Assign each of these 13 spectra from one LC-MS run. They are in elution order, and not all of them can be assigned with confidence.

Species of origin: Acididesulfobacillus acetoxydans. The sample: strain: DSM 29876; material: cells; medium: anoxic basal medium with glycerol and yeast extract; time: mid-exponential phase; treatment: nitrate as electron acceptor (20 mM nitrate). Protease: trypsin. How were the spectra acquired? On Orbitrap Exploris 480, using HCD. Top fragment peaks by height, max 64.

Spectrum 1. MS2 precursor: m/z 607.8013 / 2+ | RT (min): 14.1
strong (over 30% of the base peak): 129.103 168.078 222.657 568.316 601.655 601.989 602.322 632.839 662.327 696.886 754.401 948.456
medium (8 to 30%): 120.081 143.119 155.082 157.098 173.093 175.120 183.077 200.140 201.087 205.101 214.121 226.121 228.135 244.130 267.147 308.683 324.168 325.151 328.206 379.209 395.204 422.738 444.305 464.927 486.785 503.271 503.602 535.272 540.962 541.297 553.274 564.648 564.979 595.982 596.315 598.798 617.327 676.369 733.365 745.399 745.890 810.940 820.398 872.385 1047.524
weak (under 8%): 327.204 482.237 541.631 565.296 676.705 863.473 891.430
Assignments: nothing assigned
Candidates: none found

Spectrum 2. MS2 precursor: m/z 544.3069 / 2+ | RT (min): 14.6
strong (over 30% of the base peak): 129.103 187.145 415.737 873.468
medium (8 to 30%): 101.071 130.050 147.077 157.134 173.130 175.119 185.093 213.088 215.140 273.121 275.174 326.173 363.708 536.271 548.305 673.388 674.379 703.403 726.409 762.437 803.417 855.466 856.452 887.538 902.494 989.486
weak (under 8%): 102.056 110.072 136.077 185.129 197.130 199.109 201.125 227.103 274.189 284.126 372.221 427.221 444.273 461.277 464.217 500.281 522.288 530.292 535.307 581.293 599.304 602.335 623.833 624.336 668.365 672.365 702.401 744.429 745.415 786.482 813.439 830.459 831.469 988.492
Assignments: [(147.08, "y1 +Q"), (275.17, "y2 +K"), (461.28, "y4 +SV"), (548.31, "y5 +S"), (762.44, "y7 +TL"), (873.47, "y8 +E(-h2o)"), (215.14, "b2 +TL"), (326.17, "b3 +E(-h2o)"), (427.22, "b4 +T"), (813.44, "b8"), (130.05, "y1-NH3"), (530.29, "y5-H2O"), (744.43, "y7-H2O"), (745.42, "y7-NH3"), (855.47, "y8-H2O"), (856.45, "y8-NH3"), (197.13, "b2-H2O"), (522.29, "b5-H2O"), (187.15, "a2"), (535.31, "precursor-H2O^2+"), (173.13, "internal LS-CO"), (185.09, "internal E(-h2o)T-CO"), (201.13, "internal LS"), (213.09, "internal E(-h2o)T"), (101.07, "immonium Q")]
Candidates:
- TLE(-h2o)TLSSVKQ (prob. 80%)
- TLET(-h2o)LSSVKQ (prob. 10%)
Source protein: Sulfite reductase (NADPH) (DEACI_1836, A0A8S0VWS6) | Organism: Acididesulfobacillus acetoxydans

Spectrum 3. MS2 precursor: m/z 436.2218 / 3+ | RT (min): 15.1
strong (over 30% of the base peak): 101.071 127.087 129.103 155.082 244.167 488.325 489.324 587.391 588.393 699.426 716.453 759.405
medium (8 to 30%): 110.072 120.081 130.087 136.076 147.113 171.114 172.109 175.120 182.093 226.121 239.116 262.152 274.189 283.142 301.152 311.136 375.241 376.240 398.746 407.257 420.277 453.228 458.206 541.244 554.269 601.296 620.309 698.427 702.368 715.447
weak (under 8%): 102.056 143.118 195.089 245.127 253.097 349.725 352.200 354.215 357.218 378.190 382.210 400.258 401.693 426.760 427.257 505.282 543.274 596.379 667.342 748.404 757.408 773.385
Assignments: [(147.11, "y1 +K"), (505.28, "y4 +MNL"), (620.31, "y5 +D"), (748.40, "y6 +K"), (401.69, "b7^2+"), (129.10, "y1-H2O"), (130.09, "y1-NH3"), (357.22, "y3-NH3"), (182.09, "b2-H2O"), (311.14, "b3-H2O"), (458.21, "b4-H2O"), (541.24, "b5-H2O"), (101.07, "a1"), (172.11, "a2"), (301.15, "a3"), (102.06, "immonium E"), (120.08, "immonium F")]
Candidates:
- QAEFT(-h2o)KDMNLK (prob. 50%)
- QAE(-h2o)FTKDMNLK (prob. 25%)

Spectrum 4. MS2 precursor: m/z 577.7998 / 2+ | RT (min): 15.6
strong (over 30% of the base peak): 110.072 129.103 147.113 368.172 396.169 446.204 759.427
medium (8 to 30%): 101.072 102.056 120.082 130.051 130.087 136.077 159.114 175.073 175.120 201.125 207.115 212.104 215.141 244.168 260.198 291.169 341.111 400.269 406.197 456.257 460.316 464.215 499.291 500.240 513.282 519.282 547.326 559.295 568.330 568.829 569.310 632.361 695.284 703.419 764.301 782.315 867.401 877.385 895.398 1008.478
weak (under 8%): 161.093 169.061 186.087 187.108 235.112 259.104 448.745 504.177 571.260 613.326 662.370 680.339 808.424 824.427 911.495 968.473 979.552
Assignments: [(147.11, "y1 +K"), (260.20, "y2 +I"), (460.32, "y4 +SI"), (662.37, "y6 +SD"), (759.43, "y7 +P"), (448.75, "y8^2+ +H"), (396.17, "b3 +(pyro)-EFH"), (695.28, "b6 +PSD"), (782.32, "b7 +S"), (895.40, "b8 +I"), (1008.48, "b9 +I"), (129.10, "y1-H2O"), (130.09, "y1-NH3"), (513.28, "y9-H2O^2+"), (764.30, "b7-H2O"), (877.39, "b8-H2O"), (368.17, "a3"), (867.40, "a8"), (201.13, "internal SI"), (500.24, "internal PSDSI"), (613.33, "internal PSDSII"), (102.06, "immonium E"), (110.07, "immonium H"), (120.08, "immonium F")]
Candidates:
- (pyro)-EFHPSDSIIK (prob. 65%)

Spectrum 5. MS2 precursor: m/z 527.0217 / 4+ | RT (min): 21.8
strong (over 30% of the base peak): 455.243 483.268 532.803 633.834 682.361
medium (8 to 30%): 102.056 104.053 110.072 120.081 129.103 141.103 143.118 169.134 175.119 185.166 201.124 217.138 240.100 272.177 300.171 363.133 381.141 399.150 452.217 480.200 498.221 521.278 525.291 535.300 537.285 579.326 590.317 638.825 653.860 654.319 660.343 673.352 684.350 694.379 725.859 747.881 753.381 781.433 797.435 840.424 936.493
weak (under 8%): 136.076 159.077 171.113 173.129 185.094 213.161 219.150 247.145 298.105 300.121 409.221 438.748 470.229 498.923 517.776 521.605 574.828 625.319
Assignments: [(175.12, "y1 +R"), (483.27, "y8^2+"), (532.80, "y9^2+ +V"), (590.32, "y10^2+ +D"), (633.83, "y11^2+ +S"), (682.36, "y12^2+ +P"), (455.24, "y12^3+"), (747.88, "y13^2+ +M"), (498.92, "y13^3+"), (399.15, "b4"), (498.22, "b5 +V"), (625.32, "y11-NH3^2+"), (673.35, "y12-H2O^2+"), (298.11, "b3-H2O"), (381.14, "b4-H2O"), (102.06, "a1"), (159.08, "a2"), (470.23, "a5"), (173.13, "internal SL-CO"), (185.09, "internal PS"), (185.17, "internal VI-CO"), (201.12, "internal SL"), (213.16, "internal VI"), (300.12, "internal PSD"), (104.05, "immonium M"), (110.07, "immonium H")]
Candidates:
- EGET(-h2o)VIMPSDVPHSLEARR (prob. 40%)
- EGE(-h2o)TVIMPSDVPHSLEARR (prob. 25%)
- E(-h2o)GETVIMPSDVPHSLEARR (prob. 25%)
Source protein: Cupin domain protein (DEACI_0772, A0A8S0W3G4) | Organism: Acididesulfobacillus acetoxydans

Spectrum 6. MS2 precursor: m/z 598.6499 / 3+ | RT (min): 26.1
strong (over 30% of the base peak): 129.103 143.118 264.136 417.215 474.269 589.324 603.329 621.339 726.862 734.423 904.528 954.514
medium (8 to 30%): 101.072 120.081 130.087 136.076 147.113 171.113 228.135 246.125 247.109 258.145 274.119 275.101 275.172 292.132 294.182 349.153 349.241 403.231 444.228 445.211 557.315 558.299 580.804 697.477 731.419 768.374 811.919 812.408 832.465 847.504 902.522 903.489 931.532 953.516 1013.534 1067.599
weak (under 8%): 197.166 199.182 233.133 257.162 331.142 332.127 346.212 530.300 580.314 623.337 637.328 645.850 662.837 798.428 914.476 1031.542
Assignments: [(603.33, "y5"), (731.42, "y6 +K"), (832.47, "y7 +T"), (931.53, "y8 +V"), (662.84, "y11^2+ +DDY"), (726.86, "y13^2+ +GA"), (811.92, "y15^2+ +GL"), (171.11, "b2 +GL"), (228.14, "b3 +G"), (143.12, "a2"), (120.08, "immonium F"), (136.08, "immonium Y")]
Candidates:
- GLGLGADDYVTKPFSPR selected as M+1 (prob. 99%)
Calculated monoisotopic mass: 1791.9155 Da | Matched intensity: 21% | Bond coverage: 8 of 16 | Source protein: Stage 0 sporulation protein A homolog (DEACI_1295, A0A8S0WF36) | Organism: Acididesulfobacillus acetoxydans

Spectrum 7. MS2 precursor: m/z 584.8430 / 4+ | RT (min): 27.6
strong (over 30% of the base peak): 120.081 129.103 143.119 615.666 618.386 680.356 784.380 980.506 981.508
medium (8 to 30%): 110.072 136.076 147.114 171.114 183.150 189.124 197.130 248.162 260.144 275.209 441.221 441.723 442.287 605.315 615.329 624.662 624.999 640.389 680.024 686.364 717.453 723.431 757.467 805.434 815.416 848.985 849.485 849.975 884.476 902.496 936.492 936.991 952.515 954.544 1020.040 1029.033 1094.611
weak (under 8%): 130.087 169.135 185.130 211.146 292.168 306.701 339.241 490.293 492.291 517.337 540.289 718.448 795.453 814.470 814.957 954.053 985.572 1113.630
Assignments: [(147.11, "y1 +K"), (248.16, "y2 +T"), (490.29, "y4 +LE"), (605.32, "y5 +D"), (805.43, "y7 +TV"), (902.50, "y8 +P"), (848.99, "y15^2+"), (954.05, "y17^2+ +PI"), (171.11, "b2 +AV"), (640.39, "b6"), (129.10, "y1-H2O"), (130.09, "y1-NH3"), (884.48, "y8-H2O"), (1094.61, "y10-H2O"), (143.12, "a2"), (339.24, "internal KPI"), (136.08, "immonium Y"), (849.49, "y15^2+ isotope")]
Candidates:
- AVMKPIPT(-h2o)LYKPLPTVDLETK (prob. 25%)
- AVMKPIPTLYKPLPT(-h2o)VDLETK (prob. 5%)

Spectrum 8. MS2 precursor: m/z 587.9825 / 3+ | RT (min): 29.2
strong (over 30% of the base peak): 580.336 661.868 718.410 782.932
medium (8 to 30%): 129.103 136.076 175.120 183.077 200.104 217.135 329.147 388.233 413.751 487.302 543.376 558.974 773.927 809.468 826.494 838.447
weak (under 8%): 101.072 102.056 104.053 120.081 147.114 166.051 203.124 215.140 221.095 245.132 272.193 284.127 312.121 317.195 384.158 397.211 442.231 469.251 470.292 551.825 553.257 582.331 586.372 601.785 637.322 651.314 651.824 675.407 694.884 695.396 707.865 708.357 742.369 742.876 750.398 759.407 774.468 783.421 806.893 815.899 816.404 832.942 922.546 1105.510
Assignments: [(147.11, "y1 +K"), (675.41, "y6"), (694.88, "y13^2+"), (759.41, "y14^2+ +E"), (832.94, "y15^2+ +F"), (245.13, "b2 +PF"), (129.10, "y1-H2O"), (750.40, "y14-H2O^2+"), (217.14, "a2"), (101.07, "immonium Q"), (102.06, "immonium E"), (104.05, "immonium M"), (120.08, "immonium F")]
Candidates:
- PFENMGAQLVKEVATK (prob. 70%)

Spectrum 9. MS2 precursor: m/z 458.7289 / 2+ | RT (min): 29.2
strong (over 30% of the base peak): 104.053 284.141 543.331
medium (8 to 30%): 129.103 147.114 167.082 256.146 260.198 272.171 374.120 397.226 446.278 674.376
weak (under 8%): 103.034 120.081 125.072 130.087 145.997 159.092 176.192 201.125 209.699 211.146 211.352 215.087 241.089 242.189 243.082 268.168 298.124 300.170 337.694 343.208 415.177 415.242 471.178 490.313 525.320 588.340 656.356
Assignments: [(147.11, "y1 +K"), (260.20, "y2 +L"), (446.28, "y3 +W"), (543.33, "y4 +P"), (272.17, "y4^2+"), (674.38, "y5 +M"), (337.69, "y5^2+"), (243.08, "b2 +(pyro)-EM"), (374.12, "b3 +M"), (471.18, "b4 +P"), (129.10, "y1-H2O"), (130.09, "y1-NH3"), (242.19, "y2-H2O"), (525.32, "y4-H2O"), (215.09, "a2"), (256.15, "internal PW-CO"), (284.14, "internal PW"), (397.23, "internal PWL"), (104.05, "immonium M"), (159.09, "immonium W")]
Candidates:
- (pyro)-EMMPWLK (prob. 75%)

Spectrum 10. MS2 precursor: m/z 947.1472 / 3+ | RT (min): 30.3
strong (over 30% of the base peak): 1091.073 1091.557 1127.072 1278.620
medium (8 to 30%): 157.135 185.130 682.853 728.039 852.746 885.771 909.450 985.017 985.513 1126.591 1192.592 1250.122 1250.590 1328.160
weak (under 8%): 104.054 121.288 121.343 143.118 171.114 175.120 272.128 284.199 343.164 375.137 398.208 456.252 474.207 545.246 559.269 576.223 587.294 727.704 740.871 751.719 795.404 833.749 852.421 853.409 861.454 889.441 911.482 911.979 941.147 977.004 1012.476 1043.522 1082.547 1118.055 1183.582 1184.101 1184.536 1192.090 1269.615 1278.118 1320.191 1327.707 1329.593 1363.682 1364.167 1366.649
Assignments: [(175.12, "y1 +R"), (740.87, "y13^2+"), (861.45, "y15^2+ +LK"), (911.98, "y16^2+ +T"), (985.51, "y17^2+ +F"), (1091.56, "y19^2+ +PD"), (1127.07, "y20^2+ +A"), (1192.59, "y21^2+ +M"), (1250.12, "y22^2+ +D"), (1278.62, "y23^2+ +G"), (852.75, "y23^3+"), (1328.16, "y24^2+ +V"), (885.77, "y24^3+"), (1363.68, "y25^2+ +A"), (909.45, "y25^3+"), (185.13, "b2 +IA"), (284.20, "b3 +V"), (456.25, "b5 +GD"), (587.29, "b6 +M"), (977.00, "y17-NH3^2+"), (1082.55, "y19-H2O^2+"), (1118.06, "y20-H2O^2+"), (1183.58, "y21-H2O^2+"), (1269.62, "y23-H2O^2+"), (157.14, "a2"), (941.15, "precursor-H2O^3+"), (143.12, "internal AV-CO"), (171.11, "internal AV"), (272.13, "internal VGD"), (343.16, "internal AVGD"), (375.14, "internal GDMA"), (104.05, "immonium M")]
Candidates:
- IAVGDMAPDFTLKDN(deam)RGNMVNLAGYR (prob. 30%)
- IAVGDMAPDFTLKDNRGNMVN(deam)LAGYR (prob. 20%)
- IAVGDMAPDFTLKDNRGN(deam)MVNLAGYR (prob. 15%)

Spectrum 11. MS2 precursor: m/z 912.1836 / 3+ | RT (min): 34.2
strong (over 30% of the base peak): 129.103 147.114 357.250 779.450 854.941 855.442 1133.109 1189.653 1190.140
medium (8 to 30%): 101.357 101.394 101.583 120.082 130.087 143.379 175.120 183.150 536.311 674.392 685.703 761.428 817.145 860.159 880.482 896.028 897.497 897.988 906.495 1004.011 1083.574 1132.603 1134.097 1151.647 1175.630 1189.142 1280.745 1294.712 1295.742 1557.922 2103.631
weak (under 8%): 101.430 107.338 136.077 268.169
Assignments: nothing assigned
Candidates: no reliable match

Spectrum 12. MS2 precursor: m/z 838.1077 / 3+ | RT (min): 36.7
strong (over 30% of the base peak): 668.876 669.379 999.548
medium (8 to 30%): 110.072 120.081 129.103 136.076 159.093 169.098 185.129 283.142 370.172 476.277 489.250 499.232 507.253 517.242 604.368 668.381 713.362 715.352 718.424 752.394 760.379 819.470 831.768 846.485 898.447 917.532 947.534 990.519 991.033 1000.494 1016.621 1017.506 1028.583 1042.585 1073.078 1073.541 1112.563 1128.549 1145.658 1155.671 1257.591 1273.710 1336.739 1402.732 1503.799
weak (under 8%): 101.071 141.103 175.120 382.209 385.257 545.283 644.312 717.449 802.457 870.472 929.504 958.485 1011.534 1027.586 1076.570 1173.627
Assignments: [(175.12, "y1 +R"), (507.25, "y5"), (644.31, "y6 +H"), (715.35, "y7 +A"), (1000.49, "y10 +GDL"), (1128.55, "y11 +Q"), (1257.59, "y12 +E"), (929.50, "b9"), (1042.59, "b10 +I"), (1155.67, "b11 +L"), (489.25, "y5-H2O"), (1073.08, "b21-H2O^2+"), (1073.54, "b21-NH3^2+"), (831.77, "precursor-H2O^3+"), (101.07, "immonium Q"), (110.07, "immonium H")]
Candidates:
- DLSLRGISSILVEQGDLAHGTSSR selected as M+1 (prob. 85%)
Calculated monoisotopic mass: 2510.3089 Da | Matched intensity: 20% | Bond coverage: 10 of 23 | Source protein: glycerol-3-phosphate dehydrogenase (DEACI_1301, A0A8S0W2E3) | Organism: Acididesulfobacillus acetoxydans

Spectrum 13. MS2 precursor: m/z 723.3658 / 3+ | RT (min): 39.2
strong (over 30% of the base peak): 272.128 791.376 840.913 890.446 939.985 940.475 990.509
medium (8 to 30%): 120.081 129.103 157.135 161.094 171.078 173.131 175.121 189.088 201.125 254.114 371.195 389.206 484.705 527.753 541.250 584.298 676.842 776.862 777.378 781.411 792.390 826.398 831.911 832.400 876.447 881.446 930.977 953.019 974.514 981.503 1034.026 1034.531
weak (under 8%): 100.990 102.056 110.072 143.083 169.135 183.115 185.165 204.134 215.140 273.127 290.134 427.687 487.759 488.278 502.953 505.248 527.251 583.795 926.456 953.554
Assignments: [(204.13, "y2 +GK"), (974.51, "y8"), (487.76, "y8^2+"), (791.38, "y14^2+"), (840.91, "y15^2+ +V"), (890.45, "y16^2+ +V"), (939.99, "y17^2+ +V"), (990.51, "y18^2+ +T"), (1034.03, "y19^2+ +S"), (189.09, "b2 +TS"), (290.13, "b3 +T"), (389.21, "b4 +V"), (488.28, "b5 +V"), (129.10, "y1-H2O"), (831.91, "y15-H2O^2+"), (832.40, "y15-NH3^2+"), (881.45, "y16-H2O^2+"), (930.98, "y17-H2O^2+"), (981.50, "y18-H2O^2+"), (171.08, "b2-H2O"), (272.13, "b3-H2O"), (371.20, "b4-H2O"), (161.09, "a2"), (173.13, "internal TV-CO"), (183.12, "internal TV-H2O"), (201.13, "internal TV"), (102.06, "immonium E"), (110.07, "immonium H"), (120.08, "immonium F"), (1034.53, "y19^2+ isotope")]
Candidates:
- TSTVVVGGDNLLPFLHFEGK and a calcium ion in place of two protons (+37.947 Da), position not fixed by the fragments (prob. 40%)